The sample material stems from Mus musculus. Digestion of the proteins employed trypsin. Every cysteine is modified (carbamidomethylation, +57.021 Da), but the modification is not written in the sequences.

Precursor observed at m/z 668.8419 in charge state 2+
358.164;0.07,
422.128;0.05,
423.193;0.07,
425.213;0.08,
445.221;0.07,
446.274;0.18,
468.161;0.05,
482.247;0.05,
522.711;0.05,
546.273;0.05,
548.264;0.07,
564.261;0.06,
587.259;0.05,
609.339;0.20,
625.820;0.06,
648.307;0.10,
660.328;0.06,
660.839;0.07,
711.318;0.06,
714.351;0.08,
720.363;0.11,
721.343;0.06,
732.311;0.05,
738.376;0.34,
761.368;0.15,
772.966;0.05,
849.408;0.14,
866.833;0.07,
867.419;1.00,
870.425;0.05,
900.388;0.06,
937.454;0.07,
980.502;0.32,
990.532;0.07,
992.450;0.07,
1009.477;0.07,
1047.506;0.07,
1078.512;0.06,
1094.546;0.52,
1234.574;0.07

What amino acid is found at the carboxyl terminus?
Arginine, R.

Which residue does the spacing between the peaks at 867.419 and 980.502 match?
Measured gap 113.083 versus residue mass 113.084: a match to leucine or isoleucine (L/I).

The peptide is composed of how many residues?
Residue count: 11.

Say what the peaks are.
446.274 = y4 | 609.339 = y5 +Y | 738.376 = y6 +E | 867.419 = y7 +E | 980.502 = y8 +L | 1094.546 = y9 +N | 992.450 = b8 | 720.363 = y6-H2O | 721.343 = y6-NH3 | 849.408 = y7-H2O | 425.213 = y7-H2O++ | 482.247 = y8-NH3++ | 711.318 = b6-NH3 | 660.328 = p-NH3++

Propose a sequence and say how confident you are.
IENLEEYTGLR, probability 0.99

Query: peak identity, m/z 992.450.
Peak m/z 992.450 -> b8: the first 8 residues (IENLEEYT), charge 1+.

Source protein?
Dynein axonemal assembly factor 1 (Dnaaf1, Q9D2H9), residues 116 to 126.

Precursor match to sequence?
Referenced to the computed m/z of 668.8408, the error is +1.6 ppm.

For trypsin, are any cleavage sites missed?
No site was missed.